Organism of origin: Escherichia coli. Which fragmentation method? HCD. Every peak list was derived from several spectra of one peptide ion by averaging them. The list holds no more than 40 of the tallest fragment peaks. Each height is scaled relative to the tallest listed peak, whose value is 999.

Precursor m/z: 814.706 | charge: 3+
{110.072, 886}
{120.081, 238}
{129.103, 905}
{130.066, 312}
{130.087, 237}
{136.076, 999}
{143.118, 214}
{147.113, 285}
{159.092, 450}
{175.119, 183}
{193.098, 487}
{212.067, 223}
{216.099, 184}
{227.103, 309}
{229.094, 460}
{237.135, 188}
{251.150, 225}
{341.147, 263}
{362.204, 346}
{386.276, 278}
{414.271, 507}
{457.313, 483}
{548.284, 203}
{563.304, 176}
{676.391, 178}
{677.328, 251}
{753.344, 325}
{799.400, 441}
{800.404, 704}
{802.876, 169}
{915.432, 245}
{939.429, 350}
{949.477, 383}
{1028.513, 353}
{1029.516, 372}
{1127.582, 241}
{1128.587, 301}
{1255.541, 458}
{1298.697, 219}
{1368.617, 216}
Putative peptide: KTAIC(+47.98)GTDVHIYNWDEWSQK [firm, 99%]
Chemical formula: C107H156N28O36S
Calculated mass: 2441.0958 Da
Share of listed intensity explained: 48%
Cleavages seen: 10 of 19
Protein: L-threonine 3-dehydrogenase (tdh, P07913)
Residues: 34-53
Residues the ladder does not order: K1-I4, G6-D8, Y12-D15, S18-Q19
Ions assigned: 147.113 [y1], 362.204 [y3], 548.284 [y4], 677.328 [y5], 1255.541 [y9], 1368.617 [y10], 753.344 [y11++], 802.876 [y12++], 939.429 [y15++], 414.271 [b4], 129.103 [y1-H2O], 130.087 [y1-NH3], 386.276 [a4], 110.072 [immonium H], 136.076 [immonium Y], 159.092 [immonium W]